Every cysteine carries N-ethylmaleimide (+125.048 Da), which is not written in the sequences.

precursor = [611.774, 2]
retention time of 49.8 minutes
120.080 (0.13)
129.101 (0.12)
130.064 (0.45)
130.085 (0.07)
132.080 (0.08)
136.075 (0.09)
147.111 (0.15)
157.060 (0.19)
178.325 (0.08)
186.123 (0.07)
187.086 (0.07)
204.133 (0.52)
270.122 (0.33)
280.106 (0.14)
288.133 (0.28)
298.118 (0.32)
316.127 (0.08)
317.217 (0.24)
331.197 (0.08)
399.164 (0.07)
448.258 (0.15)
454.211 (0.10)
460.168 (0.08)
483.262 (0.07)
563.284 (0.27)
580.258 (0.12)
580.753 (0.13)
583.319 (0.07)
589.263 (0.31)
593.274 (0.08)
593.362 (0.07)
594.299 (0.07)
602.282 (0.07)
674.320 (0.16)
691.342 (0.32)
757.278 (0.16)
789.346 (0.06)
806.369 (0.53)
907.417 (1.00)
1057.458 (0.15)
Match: EWTDQDMLGK - very high
Formula: C52H79N13O19S; Share of listed intensity explained: 63%; Backbone bonds with an ion: 8 of 9; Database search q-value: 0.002; Neutral mass: 1221.533 Da; Residues the ladder does not order: E1-W2
Peaks accounted for:
m/z 129.101: y1-H2O
m/z 130.085: y1-NH3
m/z 147.111: y1
m/z 186.123: y2-H2O
m/z 204.133: y2
m/z 288.133: a2
m/z 298.118: b2-H2O
m/z 316.127: b2
m/z 317.217: y3
m/z 399.164: b3-H2O
m/z 448.258: y4
m/z 454.211: y8++
m/z 460.168: internal TDQD
m/z 563.284: y5
m/z 674.320: y6-NH3
m/z 691.342: y6
m/z 757.278: b6-H2O
m/z 789.346: y7-NH3
m/z 806.369: y7
m/z 907.417: y8

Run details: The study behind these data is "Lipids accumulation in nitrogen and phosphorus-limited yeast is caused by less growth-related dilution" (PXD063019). The study covers Yarrowia lipolytica and Rhodotorula toruloides. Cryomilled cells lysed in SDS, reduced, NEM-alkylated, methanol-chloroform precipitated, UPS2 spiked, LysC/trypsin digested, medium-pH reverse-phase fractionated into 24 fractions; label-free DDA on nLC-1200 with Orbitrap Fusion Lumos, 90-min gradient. Recorded for this sample: strain: IFO0880; material: cells; method: label-free data-dependent acquisition, Orbitrap Fusion Lumos. The protease used was trypsin. Fragmentation: HCD.